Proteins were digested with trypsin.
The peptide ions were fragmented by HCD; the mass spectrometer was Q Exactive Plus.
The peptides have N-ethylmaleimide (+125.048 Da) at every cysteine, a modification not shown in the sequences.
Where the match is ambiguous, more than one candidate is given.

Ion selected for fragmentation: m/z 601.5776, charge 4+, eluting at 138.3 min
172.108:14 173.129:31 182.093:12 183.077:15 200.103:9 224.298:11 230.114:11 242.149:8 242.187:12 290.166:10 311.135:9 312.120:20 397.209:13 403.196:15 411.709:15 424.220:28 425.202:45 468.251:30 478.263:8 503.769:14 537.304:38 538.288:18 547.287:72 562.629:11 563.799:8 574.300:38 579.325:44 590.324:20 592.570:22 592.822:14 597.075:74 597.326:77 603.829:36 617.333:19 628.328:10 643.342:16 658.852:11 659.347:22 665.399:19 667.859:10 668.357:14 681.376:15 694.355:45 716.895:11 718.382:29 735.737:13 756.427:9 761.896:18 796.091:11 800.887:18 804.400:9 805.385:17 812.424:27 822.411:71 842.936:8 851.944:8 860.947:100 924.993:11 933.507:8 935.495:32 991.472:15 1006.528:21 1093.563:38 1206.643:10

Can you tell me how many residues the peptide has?
21 residues.

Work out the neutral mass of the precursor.
In daltons, 2402.281, from (m/z − 1.00728) × 4.

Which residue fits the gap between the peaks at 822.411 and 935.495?
Gap 113.084: leucine or isoleucine (L/I), residue mass 113.084.

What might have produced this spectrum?
QAELLKPTSTQISAIQDFREK
Conf.: almost certain, 99%

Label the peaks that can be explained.
- 579.325: y4
- 290.166: y4 2+
- 694.355: y5
- 822.411: y6
- 411.709: y6 2+
- 935.495: y7
- 468.251: y7 2+
- 1006.528: y8
- 503.769: y8 2+
- 1093.563: y9
- 547.287: y9 2+
- 1206.643: y10
- 603.829: y10 2+
- 667.859: y11 2+
- 718.382: y12 2+
- 761.896: y13 2+
- 812.424: y14 2+
- 860.947: y15 2+
- 574.300: y15 3+
- 924.993: y16 2+
- 200.103: b2
- 804.400: y6-H2O
- 805.385: y6-NH3
- 403.196: y6-NH3 2+
- 658.852: y11-H2O 2+
- 659.347: y11-NH3 2+
- 851.944: y15-H2O 2+
- 182.093: b2-H2O
- 183.077: b2-NH3
- 311.135: b3-H2O
- 312.120: b3-NH3
- 424.220: b4-H2O
- 425.202: b4-NH3
- 537.304: b5-H2O
- 538.288: b5-NH3
- 665.399: b6-H2O
- 590.324: b11-H2O 2+
- 172.108: a2
- 597.075: parent-H2O 4+
- 597.326: parent-NH3 4+
- 230.114: TQ internal
- 242.149: QI internal
- 242.187: LK internal
- 628.328: PTSTQI internal
- 668.357: y11 2+ isotope

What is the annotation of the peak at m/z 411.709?
m/z 411.709 is identified as y6 2+, representing the last 6 residues (QDFREK), charge 2+.

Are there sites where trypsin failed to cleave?
Yes: after R19 (1 in all).